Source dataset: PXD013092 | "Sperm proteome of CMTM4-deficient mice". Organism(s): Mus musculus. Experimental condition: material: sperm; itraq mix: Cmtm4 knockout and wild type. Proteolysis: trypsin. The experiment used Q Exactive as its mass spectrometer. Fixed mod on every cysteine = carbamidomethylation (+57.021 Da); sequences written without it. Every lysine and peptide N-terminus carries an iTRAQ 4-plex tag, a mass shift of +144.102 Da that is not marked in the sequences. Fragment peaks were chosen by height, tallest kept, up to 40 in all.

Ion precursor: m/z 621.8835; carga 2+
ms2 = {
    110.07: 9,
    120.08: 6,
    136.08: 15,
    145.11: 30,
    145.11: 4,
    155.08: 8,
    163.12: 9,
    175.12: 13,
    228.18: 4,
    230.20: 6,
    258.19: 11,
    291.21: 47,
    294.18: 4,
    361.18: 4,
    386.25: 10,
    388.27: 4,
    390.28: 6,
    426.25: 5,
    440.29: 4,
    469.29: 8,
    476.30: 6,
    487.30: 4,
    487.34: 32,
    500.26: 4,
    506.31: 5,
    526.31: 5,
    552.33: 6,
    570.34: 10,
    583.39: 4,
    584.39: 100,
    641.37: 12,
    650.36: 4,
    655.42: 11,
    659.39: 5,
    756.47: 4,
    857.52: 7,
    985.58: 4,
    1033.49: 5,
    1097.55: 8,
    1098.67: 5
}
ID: IQTTAPPVK - firm
Modified residues: only the fixed ones | Chemical formula: C51[13C]6H99N13[15N]2O15 | Monoisotopic mass: 1241.7587 Da | Error: -5.0 ppm | Matched intensity: 70% | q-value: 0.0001 | Source protein: NADPH--cytochrome P450 reductase (Por, P37040) | Neutral mass: 1241.752 Da
Interpreted peaks:
m/z 145.11: cleaved tag
m/z 230.20: a1
m/z 258.19: b1
m/z 291.21: y1
m/z 294.18: int. PPV
m/z 386.25: b2
m/z 390.28: y2
m/z 469.29: b3-H2O
m/z 487.30: b3
m/z 487.34: y3
m/z 570.34: b4-H2O
m/z 584.39: y4
m/z 641.37: b5-H2O
m/z 655.42: y5
m/z 659.39: b5
m/z 756.47: y6
m/z 857.52: y7
m/z 985.58: y8